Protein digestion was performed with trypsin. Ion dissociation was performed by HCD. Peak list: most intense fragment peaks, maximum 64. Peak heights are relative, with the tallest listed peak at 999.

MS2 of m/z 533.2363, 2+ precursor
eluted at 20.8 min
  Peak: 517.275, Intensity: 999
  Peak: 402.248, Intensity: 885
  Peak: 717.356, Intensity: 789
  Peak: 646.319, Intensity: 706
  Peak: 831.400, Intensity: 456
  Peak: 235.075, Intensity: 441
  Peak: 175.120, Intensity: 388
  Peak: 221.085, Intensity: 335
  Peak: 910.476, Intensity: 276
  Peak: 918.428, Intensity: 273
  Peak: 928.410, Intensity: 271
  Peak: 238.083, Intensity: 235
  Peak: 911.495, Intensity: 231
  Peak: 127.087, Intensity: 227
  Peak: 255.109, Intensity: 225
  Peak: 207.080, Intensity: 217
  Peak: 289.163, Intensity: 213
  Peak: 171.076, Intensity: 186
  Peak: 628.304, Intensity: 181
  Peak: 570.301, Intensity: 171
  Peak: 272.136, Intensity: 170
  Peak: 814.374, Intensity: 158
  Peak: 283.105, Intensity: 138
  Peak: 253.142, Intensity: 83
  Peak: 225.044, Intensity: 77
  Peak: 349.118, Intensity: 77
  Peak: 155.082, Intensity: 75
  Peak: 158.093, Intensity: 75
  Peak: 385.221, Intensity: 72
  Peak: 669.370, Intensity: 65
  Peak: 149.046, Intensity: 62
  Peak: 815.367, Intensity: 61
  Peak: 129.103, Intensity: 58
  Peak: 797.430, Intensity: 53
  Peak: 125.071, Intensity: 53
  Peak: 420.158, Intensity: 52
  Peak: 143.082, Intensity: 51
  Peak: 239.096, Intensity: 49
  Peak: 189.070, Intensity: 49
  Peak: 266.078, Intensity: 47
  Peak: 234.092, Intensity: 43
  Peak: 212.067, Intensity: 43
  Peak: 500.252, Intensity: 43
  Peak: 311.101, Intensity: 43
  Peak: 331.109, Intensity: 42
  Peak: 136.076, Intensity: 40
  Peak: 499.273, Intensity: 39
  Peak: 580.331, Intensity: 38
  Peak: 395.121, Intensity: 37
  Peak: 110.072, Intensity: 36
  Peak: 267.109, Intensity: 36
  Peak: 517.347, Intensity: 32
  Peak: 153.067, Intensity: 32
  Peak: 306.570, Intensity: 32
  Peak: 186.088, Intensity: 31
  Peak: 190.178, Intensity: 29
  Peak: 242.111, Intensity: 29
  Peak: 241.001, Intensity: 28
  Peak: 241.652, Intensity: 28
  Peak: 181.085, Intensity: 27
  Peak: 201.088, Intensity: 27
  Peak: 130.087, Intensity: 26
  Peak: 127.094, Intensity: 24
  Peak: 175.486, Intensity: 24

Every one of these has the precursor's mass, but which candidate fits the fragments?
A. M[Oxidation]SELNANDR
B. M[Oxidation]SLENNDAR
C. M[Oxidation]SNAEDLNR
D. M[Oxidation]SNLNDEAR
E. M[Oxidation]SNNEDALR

Chosen: C (M[Oxidation]SNAEDLNR).

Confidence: firm, 99%
Fragment ions: y1-NH3 at 158.09, b2-CH4SO at 171.08, y1 at 175.12, internal-NA at 186.09, internal-AE at 201.09, a2 at 207.08, b2 at 235.08, y2-NH3 at 272.14, y2 at 289.16, b3-H2O at 331.11, b3 at 349.12, y3-NH3 at 385.22, y3 at 402.25, b4 at 420.16, y4-NH3 at 500.25, y4 at 517.28, y5-H2O at 628.30, y5 at 646.32, y6 at 717.36, y7-NH3 at 814.37, y7 at 831.40, y8 at 918.43